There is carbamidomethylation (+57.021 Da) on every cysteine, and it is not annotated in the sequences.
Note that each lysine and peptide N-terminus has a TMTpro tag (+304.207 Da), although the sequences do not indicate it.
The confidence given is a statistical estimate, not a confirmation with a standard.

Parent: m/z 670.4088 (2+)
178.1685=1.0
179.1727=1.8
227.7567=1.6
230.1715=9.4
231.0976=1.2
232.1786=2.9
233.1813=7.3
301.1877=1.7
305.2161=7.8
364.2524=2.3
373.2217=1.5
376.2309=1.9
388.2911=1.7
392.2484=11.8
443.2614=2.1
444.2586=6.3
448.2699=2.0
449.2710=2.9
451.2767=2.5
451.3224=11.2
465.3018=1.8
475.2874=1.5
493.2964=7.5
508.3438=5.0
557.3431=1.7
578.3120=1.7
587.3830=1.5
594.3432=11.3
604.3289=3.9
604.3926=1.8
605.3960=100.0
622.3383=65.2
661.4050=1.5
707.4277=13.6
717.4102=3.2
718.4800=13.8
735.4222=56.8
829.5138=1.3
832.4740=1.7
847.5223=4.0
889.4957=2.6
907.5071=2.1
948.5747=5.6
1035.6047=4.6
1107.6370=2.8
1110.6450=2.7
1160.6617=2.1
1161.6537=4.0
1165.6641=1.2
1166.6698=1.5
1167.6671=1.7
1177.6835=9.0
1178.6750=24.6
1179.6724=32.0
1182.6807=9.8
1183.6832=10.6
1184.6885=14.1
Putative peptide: STELPGK - confident, 99%
Calculated monoisotopic mass: 1338.8004 Da | Error: +2.0 ppm | Matched intensity: 66% | Bond coverage: 6 of 6 | Organism: Homo sapiens | Order taken from the database: none
Matched peaks: y1 451.3224 | y2 508.3438 | y3 605.3960 | y4 718.4800 | y5 847.5223 | y6 948.5747 | b1 392.2484 | b2 493.2964 | b3 622.3383 | b4 735.4222 | b5 832.4740 | b6 889.4957 | y3-H2O 587.3830 | y5-H2O 829.5138 | b2-H2O 475.2874 | b3-H2O 604.3289 | b4-H2O 717.4102 | a1 364.2524 | a2 465.3018 | a3 594.3432 | a4 707.4277 | p-H2O++ 661.4050 | int TE 231.0976 | tag ion 305.2161

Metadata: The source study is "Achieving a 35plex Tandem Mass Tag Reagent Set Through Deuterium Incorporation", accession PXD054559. Taxonomy: Homo sapiens. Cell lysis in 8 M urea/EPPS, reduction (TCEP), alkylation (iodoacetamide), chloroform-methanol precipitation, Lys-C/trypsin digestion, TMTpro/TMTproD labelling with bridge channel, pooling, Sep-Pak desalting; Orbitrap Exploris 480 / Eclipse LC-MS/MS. Recorded for this sample: material: cells. Cleaved with trypsin. Dissociation method: HCD.